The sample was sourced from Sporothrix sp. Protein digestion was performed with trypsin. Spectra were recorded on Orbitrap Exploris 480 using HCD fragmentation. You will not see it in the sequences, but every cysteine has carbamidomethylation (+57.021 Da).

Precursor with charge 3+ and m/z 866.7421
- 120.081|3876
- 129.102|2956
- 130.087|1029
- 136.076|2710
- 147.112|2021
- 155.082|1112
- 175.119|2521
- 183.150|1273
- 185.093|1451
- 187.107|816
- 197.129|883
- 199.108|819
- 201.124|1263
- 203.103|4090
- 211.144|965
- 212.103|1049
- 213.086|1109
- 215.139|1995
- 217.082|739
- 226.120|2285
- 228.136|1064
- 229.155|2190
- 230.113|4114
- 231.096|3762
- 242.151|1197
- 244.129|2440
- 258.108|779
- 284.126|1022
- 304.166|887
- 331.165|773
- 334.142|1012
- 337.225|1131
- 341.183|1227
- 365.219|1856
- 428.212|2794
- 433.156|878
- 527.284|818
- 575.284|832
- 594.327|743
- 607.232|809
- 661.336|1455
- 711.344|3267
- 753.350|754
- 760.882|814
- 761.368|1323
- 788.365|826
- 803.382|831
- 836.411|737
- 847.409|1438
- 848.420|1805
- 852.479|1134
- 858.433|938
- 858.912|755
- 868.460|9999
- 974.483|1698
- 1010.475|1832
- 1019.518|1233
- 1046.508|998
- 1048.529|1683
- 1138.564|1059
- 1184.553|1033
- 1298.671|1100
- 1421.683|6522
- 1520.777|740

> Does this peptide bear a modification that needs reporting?
No, there is none to report.

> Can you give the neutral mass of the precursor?
Take the m/z, subtract 1.00728, multiply what remains by 3, and you get 2597.204 Da.

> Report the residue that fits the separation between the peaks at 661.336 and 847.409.
Between the peaks lies a gap of 186.073, matching tryptophan (W), for which the residue mass is 186.079.

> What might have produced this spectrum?
TESDAFGEIQVPADKYWGAQTER [99%]

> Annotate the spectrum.
| m/z | ion |
|---|---|
| 1421.683 | y12 |
| 203.103 | a2 |
| 120.081 | imm(F) |
| 231.096 | b2 |
| 711.344 | y12^2 |
| 428.212 | internal GEIQ |
| 136.076 | imm(Y) |
| 175.119 | y1 |
| 1010.475 | y8 |
| 974.483 | y17^2 |
| 661.336 | y6 |
| 847.409 | y7 |
| 761.368 | internal PADKYW |
| 213.086 | b2-H2O |
| 1138.564 | y9 |
| 1184.553 | y21^2 |
| 284.126 | internal PAD |
| 334.142 | internal DAF |
| 304.166 | y2 |
| 433.156 | b4 |
| 575.284 | internal PADKY |
| 760.882 | y13^2 |
| 331.165 | y6^2 |
| 1520.777 | y13 |

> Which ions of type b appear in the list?
b2 and b4.

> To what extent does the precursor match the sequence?
The m/z should be 866.7417 in theory, so the error is +0.4 ppm.

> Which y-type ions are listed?
y1, y2, y6, y7, y8, y9, y12, y13, y17 and y21.